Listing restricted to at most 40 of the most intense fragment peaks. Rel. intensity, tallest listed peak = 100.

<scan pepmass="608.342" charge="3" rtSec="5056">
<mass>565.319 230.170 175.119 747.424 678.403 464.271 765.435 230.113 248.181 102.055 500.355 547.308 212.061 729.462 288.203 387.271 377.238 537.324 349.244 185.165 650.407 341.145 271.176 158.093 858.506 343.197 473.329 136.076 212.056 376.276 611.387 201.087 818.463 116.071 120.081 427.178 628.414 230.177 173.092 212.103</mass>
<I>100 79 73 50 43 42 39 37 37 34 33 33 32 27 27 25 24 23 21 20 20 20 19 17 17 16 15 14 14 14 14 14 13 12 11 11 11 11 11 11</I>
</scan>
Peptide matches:
  [+229.1629]-FSTLSAEETQLVLR - 99%
Modified residues: a TMT 6/10/11-plex tag on the N-terminus
Elemental formula: C78[13C]4H136N19[15N]O26
Calculated monoisotopic mass: 1822.0039 Da
Share of listed intensity explained: 81%
Cleavages seen: 12 of 13
Species: Drosophila melanogaster
Labelled peaks: 565.32 b3+ | 230.17 whole tag | 175.12 y1+ | 747.42 b5-H2O+ | 678.40 b4+ | 464.27 b2+ | 765.44 b5+ | 230.11 int(TQ) | 102.06 imm E | 500.36 y4+ | 547.31 b3-H2O+ | 729.46 y6+ | 288.20 y2+ | 387.27 y3+ | 377.24 b1+ | 537.32 a3+ | 349.24 a1+ | 650.41 a4+ | 271.18 y2-NH3+ | 158.09 y1-NH3+ | 858.51 y7+ | 343.20 int(TQL) | 611.39 y5-NH3+ | 201.09 int(AE) | 818.46 b6-H2O+ | 120.08 imm F | 628.41 y5+ | 173.09 int(AE-CO) | 212.10 int(TQ-H2O)

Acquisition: organism=Drosophila melanogaster. Sample details: material: whole embryos; time: 3-5 h after egg laying (post-MZT); extract: iPOND streptavidin pull-down of EdU-labelled nascent chromatin; multiplexed conditions: EdU pulse and thymidine chase replicates. Enzyme: trypsin. The data were collected using HCD fragmentation.